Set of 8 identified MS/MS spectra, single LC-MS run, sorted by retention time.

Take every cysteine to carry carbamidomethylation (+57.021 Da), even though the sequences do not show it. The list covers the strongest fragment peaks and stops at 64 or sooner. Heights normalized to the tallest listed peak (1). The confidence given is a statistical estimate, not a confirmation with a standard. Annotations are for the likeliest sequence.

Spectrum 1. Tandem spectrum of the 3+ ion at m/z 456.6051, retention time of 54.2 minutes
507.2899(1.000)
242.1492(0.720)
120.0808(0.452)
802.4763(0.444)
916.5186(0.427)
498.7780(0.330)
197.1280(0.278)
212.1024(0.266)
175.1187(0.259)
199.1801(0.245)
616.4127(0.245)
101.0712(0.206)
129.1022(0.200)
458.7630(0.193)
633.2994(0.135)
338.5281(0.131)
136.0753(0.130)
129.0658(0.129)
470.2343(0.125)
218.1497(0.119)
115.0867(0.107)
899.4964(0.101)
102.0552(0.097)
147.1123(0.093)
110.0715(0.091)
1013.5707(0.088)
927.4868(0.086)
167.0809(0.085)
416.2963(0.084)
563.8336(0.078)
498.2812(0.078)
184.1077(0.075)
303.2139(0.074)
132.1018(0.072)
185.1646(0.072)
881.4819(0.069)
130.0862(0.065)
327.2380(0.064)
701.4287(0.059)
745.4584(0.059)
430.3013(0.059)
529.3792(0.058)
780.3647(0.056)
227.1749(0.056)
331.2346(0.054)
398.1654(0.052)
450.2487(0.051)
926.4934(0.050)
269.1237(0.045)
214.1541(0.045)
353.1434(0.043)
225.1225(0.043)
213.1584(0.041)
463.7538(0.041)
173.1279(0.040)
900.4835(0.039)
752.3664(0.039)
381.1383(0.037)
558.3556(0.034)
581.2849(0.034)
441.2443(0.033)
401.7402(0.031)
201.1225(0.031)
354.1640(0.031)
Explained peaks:
mz,ion
101.07,a2
102.06,E immonium
129.07,b2
173.13,int. SL-CO
175.12,y1
184.11,int. PN-CO
199.18,int. LI-CO
201.12,int. SL
212.10,int. PN
214.15,a3
227.17,int. LI
242.15,b3
269.12,int. PNG
303.21,y2
398.17,int. PNGE
401.74,y7^2+
416.30,y3
450.25,y8-NH3^2+
458.76,y8^2+
498.28,y9-H2O^2+
498.78,y9-NH3^2+
507.29,y9^2+
529.38,y4
563.83,y10^2+
616.41,y5
745.46,y6
802.48,y7
899.50,y8-NH3
916.52,y8
1013.57,y9
Possible peptides:
#1 GALIPNGESLLKR (firm, 99%)
Modifications: none; Chemical formula: C60H106N18O18; Cleavages seen: 11 of 12

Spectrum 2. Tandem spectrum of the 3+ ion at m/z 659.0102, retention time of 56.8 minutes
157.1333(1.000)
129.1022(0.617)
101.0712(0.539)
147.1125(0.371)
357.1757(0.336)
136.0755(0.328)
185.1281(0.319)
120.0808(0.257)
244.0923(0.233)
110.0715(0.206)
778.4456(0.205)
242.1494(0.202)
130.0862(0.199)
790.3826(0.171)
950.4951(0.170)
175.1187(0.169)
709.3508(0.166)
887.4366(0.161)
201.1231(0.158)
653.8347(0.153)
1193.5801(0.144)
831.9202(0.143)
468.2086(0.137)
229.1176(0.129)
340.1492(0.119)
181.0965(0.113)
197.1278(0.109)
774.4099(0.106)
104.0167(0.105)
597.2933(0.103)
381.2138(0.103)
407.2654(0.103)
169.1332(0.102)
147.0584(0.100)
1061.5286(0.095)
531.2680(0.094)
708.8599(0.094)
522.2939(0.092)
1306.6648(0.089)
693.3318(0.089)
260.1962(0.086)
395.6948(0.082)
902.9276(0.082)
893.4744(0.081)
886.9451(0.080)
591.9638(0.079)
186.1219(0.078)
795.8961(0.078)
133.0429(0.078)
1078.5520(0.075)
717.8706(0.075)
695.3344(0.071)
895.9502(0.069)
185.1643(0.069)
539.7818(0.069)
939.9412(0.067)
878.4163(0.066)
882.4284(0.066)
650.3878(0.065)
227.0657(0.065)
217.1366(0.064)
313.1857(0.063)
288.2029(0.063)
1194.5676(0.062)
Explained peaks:
mz,ion
101.07,Q immonium
120.08,F immonium
129.10,y1-H2O
130.09,y1-NH3
147.11,y1
157.13,a2
185.13,b2
201.12,int. DL-CO
229.12,int. DL
242.15,int. LQ
244.09,int. QD
260.20,y2
313.19,b3
357.18,int. LQD
381.21,y6-NH3^2+
407.27,y3
522.29,y4
531.27,y9-NH3^2+
539.78,y9^2+
597.29,y10^2+
650.39,y5
653.83,y11^2+
708.86,y12-H2O^2+
709.35,y12-NH3^2+
717.87,y12^2+
774.41,y13^2+
778.45,y6
831.92,y14^2+
886.95,y15-H2O^2+
887.44,y15-NH3^2+
893.47,y7
895.95,y15^2+
950.50,y8
1061.53,y9-NH3
1078.55,y9
1193.58,y10
1306.66,y11
Possible peptides:
#1 ALQDLQLDQGN[Deamidated]QKDFIK (good, 95%)
Modifications: deamidation on N11; Chemical formula: C86H139N23O30; Cleavages seen: 15 of 16

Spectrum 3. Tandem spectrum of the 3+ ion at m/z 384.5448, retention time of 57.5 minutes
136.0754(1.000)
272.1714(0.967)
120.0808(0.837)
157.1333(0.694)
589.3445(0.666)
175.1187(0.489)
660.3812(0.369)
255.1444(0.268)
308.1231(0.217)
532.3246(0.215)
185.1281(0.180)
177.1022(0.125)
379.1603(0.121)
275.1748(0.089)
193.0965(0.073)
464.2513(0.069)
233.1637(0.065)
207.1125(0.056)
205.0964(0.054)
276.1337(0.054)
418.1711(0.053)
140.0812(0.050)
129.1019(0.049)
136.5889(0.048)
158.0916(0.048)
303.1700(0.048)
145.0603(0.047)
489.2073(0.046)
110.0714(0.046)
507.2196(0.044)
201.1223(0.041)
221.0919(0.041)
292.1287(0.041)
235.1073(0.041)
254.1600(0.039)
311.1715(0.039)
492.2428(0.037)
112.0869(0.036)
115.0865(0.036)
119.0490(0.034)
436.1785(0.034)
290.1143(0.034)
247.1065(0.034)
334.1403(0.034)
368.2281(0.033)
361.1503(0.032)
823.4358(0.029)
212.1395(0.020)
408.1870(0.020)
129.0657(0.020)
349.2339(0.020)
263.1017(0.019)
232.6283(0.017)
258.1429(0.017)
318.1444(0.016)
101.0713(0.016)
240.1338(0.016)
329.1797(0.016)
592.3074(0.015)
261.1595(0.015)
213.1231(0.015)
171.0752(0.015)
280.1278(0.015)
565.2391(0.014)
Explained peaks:
mz,ion
101.07,int. AG-CO
112.09,R-NH3 immonium
120.08,F immonium
129.07,int. AG
136.08,Y immonium
136.59,y2^2+
145.06,int. SG
157.13,a2
158.09,y1-NH3
175.12,y1
177.10,int. GF-CO
185.13,b2
193.10,int. GY-CO
201.12,int. IS
205.10,int. GF
207.11,int. YA-CO
221.09,int. GY
233.16,int. FI-CO
235.11,int. YA
240.13,int. ISG-H2O
254.16,y2-H2O
255.14,y2-NH3
258.14,int. ISG
261.16,int. FI
272.17,y2
276.13,int. AGF
290.11,int. SGY-H2O
292.13,int. GYA
308.12,int. SGY
311.17,b4-H2O
329.18,b4
368.23,y3-NH3
379.16,int. SGYA
464.25,a5
492.24,b5
532.32,y4
589.34,y5
660.38,y6
Possible peptides:
#1 AISGYAGFIPR (firm, 99%)
Modifications: none; Chemical formula: C54H82N14O14; Cleavages seen: 7 of 10

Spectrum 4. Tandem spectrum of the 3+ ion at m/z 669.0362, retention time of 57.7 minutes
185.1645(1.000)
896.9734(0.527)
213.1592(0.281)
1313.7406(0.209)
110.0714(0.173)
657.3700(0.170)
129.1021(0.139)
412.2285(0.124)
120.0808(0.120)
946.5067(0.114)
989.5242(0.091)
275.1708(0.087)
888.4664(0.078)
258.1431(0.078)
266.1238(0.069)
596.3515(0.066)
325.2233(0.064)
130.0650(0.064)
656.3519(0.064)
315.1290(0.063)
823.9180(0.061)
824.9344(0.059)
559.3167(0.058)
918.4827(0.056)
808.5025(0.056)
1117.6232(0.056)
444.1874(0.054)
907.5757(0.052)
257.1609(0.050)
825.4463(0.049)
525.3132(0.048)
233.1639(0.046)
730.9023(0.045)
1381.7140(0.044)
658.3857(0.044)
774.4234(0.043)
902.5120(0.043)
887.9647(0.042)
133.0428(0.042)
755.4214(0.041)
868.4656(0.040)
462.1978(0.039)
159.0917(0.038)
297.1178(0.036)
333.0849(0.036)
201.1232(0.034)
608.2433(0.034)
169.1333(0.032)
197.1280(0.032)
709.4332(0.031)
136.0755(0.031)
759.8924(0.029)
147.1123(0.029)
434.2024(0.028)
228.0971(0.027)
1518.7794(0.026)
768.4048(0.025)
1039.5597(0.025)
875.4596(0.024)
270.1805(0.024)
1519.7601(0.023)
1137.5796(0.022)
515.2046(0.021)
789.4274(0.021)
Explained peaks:
mz,ion
110.07,H immonium
120.08,F immonium
129.10,y1-H2O
136.08,Y immonium
147.11,y1
169.13,int. PV-CO
185.16,a2
197.13,int. PV
213.16,b2
257.16,y2-H2O
258.14,y2-NH3
266.12,int. HQ
270.18,b3
275.17,y2
325.22,int. PVK
412.23,y3
525.31,y4
559.32,y9^2+
656.35,y5
657.37,y11^2+
730.90,y12^2+
755.42,y6
774.42,y13^2+
824.93,y14^2+
868.47,y15^2+
887.96,y16-H2O^2+
888.47,y16-H2O^2+ 13C
896.97,y16^2+
918.48,y7
946.51,y17^2+
989.52,y8
1117.62,y9
1313.74,y11
Possible peptides:
#1 IVGSTSFPVKAYVMLHQK (firm, 99%)
Modifications: none; Chemical formula: C93H149N23O24S; Cleavages seen: 16 of 17

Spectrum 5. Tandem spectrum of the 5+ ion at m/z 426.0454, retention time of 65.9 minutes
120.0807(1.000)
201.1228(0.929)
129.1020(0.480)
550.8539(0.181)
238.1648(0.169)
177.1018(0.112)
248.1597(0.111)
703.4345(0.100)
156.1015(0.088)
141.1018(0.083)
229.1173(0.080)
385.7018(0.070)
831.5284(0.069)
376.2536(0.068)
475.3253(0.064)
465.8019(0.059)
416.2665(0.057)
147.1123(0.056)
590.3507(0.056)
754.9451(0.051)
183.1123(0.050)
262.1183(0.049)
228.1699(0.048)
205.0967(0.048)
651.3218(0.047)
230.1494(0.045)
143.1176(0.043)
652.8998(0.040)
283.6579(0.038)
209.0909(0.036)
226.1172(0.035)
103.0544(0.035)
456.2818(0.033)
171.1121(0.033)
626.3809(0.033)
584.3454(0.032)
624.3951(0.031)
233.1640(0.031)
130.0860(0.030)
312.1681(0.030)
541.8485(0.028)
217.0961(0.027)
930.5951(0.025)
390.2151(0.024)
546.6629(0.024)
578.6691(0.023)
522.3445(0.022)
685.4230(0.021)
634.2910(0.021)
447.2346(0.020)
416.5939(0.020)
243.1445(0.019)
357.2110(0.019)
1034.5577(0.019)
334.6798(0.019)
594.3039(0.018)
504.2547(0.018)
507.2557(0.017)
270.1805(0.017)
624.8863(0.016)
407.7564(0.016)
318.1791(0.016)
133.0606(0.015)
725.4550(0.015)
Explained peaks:
mz,ion
120.08,F immonium
129.10,y1-H2O
130.09,y1-NH3
143.12,int. GL-CO
147.11,y1
171.11,int. GL
177.10,int. GF-CO
201.12,a2
205.10,int. GF
228.17,int. VK
229.12,b2
230.15,y2-H2O
238.16,y4^2+
243.14,int. NK
248.16,y2
262.12,int. FN
270.18,int. GLV
318.18,int. FGL
357.21,int. KLD
376.25,y3
390.22,int. FNK
407.76,y7-NH3^2+
416.27,y7^2+
416.59,y11^3+
447.23,int. FNKG
456.28,int. VKLD
465.80,y8^2+
475.33,y4
522.34,y9^2+
541.85,y10-H2O^2+
550.85,y10^2+
584.35,y16^3+
590.35,y5
624.40,y11^2+
652.90,y12^2+
685.42,y6-H2O
703.43,y6
754.95,y14^2+
831.53,y7
930.60,y8
Possible peptides:
#1 DIFNKGFGFGLVKLDVKTK (firm, 99%)
Modifications: none; Chemical formula: C101H160N24O26; Cleavages seen: 15 of 18

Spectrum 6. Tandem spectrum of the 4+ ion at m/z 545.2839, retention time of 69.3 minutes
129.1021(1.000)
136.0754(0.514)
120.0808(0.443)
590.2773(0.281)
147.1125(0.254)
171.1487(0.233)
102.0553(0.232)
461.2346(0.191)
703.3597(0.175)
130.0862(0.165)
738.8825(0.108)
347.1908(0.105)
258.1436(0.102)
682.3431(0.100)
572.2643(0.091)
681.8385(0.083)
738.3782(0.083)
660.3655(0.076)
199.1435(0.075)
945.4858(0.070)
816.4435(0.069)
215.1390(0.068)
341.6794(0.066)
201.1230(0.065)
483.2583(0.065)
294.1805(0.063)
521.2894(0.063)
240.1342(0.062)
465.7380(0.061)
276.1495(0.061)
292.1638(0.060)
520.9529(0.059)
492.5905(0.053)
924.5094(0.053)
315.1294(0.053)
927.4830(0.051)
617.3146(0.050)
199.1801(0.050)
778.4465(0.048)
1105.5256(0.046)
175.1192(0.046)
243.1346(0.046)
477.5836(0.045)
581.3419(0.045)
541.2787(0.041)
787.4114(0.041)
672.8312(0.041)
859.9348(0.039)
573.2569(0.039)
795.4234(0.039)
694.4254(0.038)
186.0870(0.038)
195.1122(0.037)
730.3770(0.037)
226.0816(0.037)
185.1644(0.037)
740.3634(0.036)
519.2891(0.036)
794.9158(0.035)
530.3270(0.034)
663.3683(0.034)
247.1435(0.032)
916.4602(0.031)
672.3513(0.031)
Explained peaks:
mz,ion
102.06,E immonium
120.08,F immonium
129.10,y1-H2O
130.09,y1-NH3
136.08,Y immonium
147.11,y1
186.09,int. NA
215.14,int. EL-CO
243.13,int. EL
258.14,y2-H2O
292.16,b2
315.13,int. ENA
341.68,b5^2+
347.19,y3
461.23,y4
492.59,b11^3+
519.29,int. KKFD
572.26,y5-H2O
573.26,y5-NH3
590.28,y5
617.31,b9^2+
672.35,y16^3+
672.83,b10-H2O^2+
681.84,b10^2+
682.34,b5
703.36,y6
738.38,b11^2+
738.88,b11^2+ 13C
740.36,y12-NH3^2+
794.92,b12^2+
795.42,b12^2+ 13C
816.44,y7
916.46,b14^2+
927.48,y8-H2O
945.49,y8
1105.53,b8
Possible peptides:
#1 YKKFDEFFKELLENAEK (firm, 99%)
Modifications: none; Chemical formula: C103H152N22O30; Cleavages seen: 11 of 16

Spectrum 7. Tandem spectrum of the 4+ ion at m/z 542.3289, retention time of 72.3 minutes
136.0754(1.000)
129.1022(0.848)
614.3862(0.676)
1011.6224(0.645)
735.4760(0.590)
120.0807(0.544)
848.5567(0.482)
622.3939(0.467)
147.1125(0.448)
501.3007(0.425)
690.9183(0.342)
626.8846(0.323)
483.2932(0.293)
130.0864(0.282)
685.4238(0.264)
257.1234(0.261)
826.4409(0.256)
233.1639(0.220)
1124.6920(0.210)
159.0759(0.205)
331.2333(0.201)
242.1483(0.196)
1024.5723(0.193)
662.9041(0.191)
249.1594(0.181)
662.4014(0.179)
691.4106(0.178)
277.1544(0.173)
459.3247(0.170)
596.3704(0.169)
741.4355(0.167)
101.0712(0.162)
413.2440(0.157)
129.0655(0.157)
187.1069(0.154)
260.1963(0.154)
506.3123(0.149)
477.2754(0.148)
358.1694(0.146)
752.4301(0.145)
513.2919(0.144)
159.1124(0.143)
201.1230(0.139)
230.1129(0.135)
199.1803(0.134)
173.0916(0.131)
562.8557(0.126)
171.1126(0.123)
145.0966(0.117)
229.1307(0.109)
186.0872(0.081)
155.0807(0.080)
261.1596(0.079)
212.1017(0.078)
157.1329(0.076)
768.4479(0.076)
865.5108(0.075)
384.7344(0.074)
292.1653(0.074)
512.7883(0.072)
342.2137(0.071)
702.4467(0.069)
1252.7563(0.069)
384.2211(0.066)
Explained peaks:
mz,ion
101.07,int. GA-CO
129.07,int. GA
129.10,y1-H2O
130.09,y1-NH3
136.08,Y immonium
145.10,int. AT-CO
147.11,y1
155.08,int. AT-H2O
159.08,int. TG
159.11,int. SV-CO
173.09,int. AT
186.09,int. GAG
187.11,int. SV
201.12,int. SL
212.10,int. ATG-H2O
230.11,int. ATG
242.15,b5-H2O^2+
249.16,int. IY-CO
257.12,int. GAGA
260.20,y2
277.15,int. IY
292.17,int. YK
331.23,y3
384.73,b8-H2O^2+
413.24,b9-H2O^2+
459.32,y4
477.28,b11-H2O^2+
483.29,b5-H2O
501.30,b5
506.31,y8^2+
512.79,b12-H2O^2+
513.29,b12-NH3^2+
562.86,y9^2+
596.37,b6-H2O
614.39,b6
622.39,y5
626.88,y11^2+
662.40,y12^2+
662.90,y12^2+ 13C
685.42,b7
690.92,y13^2+
735.48,y6
741.44,y14^2+
768.45,b8-H2O
848.56,y7
1011.62,y8
1024.57,b12-H2O
1124.69,y9
1252.76,y11
Possible peptides:
#1 KSVVSLATGAGAIYLLYKAIK (firm, 99%)
Modifications: none; Chemical formula: C102H172N24O27; Cleavages seen: 15 of 20

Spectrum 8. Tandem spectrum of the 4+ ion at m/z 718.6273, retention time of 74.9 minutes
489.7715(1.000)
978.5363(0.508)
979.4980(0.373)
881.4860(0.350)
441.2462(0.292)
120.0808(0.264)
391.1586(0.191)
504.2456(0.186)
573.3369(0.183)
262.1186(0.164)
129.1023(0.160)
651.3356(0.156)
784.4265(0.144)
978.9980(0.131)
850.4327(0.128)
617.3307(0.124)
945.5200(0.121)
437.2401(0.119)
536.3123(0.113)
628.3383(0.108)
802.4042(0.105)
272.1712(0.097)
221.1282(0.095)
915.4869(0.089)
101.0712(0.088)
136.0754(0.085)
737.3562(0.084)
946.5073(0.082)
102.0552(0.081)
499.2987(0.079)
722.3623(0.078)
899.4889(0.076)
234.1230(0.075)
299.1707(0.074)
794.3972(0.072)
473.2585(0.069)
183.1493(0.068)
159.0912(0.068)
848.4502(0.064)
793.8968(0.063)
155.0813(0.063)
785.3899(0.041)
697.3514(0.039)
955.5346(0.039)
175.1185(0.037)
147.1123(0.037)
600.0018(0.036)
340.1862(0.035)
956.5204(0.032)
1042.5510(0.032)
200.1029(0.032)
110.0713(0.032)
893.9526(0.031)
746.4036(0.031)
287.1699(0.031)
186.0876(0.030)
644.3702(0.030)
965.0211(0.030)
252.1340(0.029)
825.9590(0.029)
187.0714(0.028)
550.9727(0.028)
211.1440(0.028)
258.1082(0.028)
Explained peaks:
mz,ion
101.07,Q immonium
102.06,E immonium
120.08,F immonium
155.08,int. PG
175.12,y1
183.15,int. LP-CO
186.09,int. GQ
187.07,int. DA
200.10,int. AQ
211.14,int. LP
234.12,a2
252.13,int. PPG
258.11,int. QE
262.12,b2
272.17,y2
299.17,int. LGQ
340.19,int. PLE
391.16,b3
437.24,int. PPLE
441.25,y8^2+
489.77,y9^2+
499.30,y4
504.25,b4
617.33,b5
628.34,y5
651.34,int. PPLEVD
784.43,y7
785.39,b7-NH3
802.40,b7
881.49,y8
915.49,b8
978.54,y9
979.00,y18^2+
Possible peptides:
#1 NFEILGQLPPLEVDAQEPPGVENIPR (firm, 99%)
Modifications: none; Chemical formula: C129H203N33O41; Cleavages seen: 13 of 25

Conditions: In terms of species, the sample is from Homo sapiens. Experimental condition: material: ejaculated spermatozoa. For digestion, trypsin was used. How were the ions fragmented? By HCD.